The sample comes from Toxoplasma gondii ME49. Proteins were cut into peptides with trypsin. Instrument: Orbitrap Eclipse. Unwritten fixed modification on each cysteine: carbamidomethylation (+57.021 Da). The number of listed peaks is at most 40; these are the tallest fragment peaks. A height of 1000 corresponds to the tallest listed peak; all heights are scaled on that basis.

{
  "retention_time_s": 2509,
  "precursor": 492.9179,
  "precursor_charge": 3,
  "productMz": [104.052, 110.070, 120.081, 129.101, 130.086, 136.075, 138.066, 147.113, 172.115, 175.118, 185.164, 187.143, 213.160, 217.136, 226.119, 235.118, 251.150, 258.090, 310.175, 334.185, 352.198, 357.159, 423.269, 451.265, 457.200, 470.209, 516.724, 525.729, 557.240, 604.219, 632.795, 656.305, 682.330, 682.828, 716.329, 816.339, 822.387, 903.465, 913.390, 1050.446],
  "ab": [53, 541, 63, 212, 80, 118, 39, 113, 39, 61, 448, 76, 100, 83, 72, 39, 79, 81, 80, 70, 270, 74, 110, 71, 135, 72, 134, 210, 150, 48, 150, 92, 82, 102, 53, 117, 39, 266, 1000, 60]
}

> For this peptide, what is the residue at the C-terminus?
Lysine, i.e. K.

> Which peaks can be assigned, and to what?
| m/z | ion |
|---|---|
| 110.07 | imm(H) |
| 129.10 | y1-H2O |
| 130.09 | y1-NH3 |
| 136.08 | imm(Y) |
| 147.11 | y1 |
| 185.16 | a2 |
| 213.16 | b2 |
| 235.12 | internal-HP |
| 251.15 | internal-LH |
| 258.09 | internal-PC |
| 310.18 | y2 |
| 334.19 | internal-TLH-H2O |
| 352.20 | internal-TLH |
| 357.16 | internal-PCV |
| 451.27 | internal-VTLH |
| 457.20 | y7++ |
| 470.21 | y3 |
| 516.72 | y8-H2O++ |
| 525.73 | y8++ |
| 557.24 | y4 |
| 604.22 | internal-PCVSC |
| 632.80 | y10++ |
| 656.31 | y5 |
| 682.33 | y11++ |
| 682.83 | y11++ iso1 |
| 816.34 | y6 |
| 913.39 | y7 |
| 1050.45 | y8 |

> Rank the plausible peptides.
IVTLHPCVSCYK
ID confidence: 99%

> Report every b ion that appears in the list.
b2.

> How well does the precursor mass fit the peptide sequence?
+3.6 ppm, based on a calculated m/z of 492.9161.

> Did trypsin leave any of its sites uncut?
None present.

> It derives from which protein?
Cysteine repeat modular protein B (TGRH88_015880, A0A7J6KC99), residues 6182 to 6193.